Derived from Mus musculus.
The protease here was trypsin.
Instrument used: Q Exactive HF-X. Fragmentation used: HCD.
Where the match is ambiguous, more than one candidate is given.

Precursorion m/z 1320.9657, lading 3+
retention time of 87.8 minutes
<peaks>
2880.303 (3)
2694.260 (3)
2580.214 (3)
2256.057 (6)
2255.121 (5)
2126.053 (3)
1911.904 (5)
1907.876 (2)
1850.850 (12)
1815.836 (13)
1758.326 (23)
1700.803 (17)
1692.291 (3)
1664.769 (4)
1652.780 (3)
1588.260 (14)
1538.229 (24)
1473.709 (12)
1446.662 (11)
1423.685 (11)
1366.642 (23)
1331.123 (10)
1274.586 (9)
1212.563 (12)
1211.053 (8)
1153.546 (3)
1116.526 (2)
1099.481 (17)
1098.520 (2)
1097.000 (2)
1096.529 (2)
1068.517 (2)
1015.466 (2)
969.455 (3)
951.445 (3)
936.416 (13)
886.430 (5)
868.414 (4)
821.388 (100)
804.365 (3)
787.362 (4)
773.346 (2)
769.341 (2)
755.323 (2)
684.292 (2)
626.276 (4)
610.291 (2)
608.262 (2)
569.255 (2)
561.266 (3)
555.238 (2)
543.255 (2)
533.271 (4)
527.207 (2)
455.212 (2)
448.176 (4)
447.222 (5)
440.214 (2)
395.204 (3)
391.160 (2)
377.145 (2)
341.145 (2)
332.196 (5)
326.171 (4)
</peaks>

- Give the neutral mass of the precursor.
  3959.875 Da; that is (m/z − 1.00728) times 3.

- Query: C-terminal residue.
  The residue is arginine (R).

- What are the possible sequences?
  FIADGGPEVETIALQNNRENQAFSFLYDPNSQGYR
Match probability: 0.99

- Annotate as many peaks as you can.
  y(3) 395.20
y(5) 610.29
y(7) 821.39
y(8) 936.42
y(9) 1099.48
y(10) 1212.56
y(12) 1446.66
y(14) 1664.77
y(21)++ 1274.59
y(22)++ 1331.12
y(23)++ 1366.64
y(25)++ 1473.71
y(26)++ 1538.23
y(29)++ 1700.80
y(33)++ 1850.85
b(3) 332.20
b(4) 447.22
b(6) 561.27
b(8) 787.36
b(9) 886.43
b(10) 1015.47
b(11) 1116.53
y(7)-NH3 804.37
y(29)-NH3++ 1692.29
b(6)-H2O 543.26
b(9)-H2O 868.41
a(6) 533.27
internal-PEV 326.17
internal-GGPE 341.15
internal-PEVE 455.21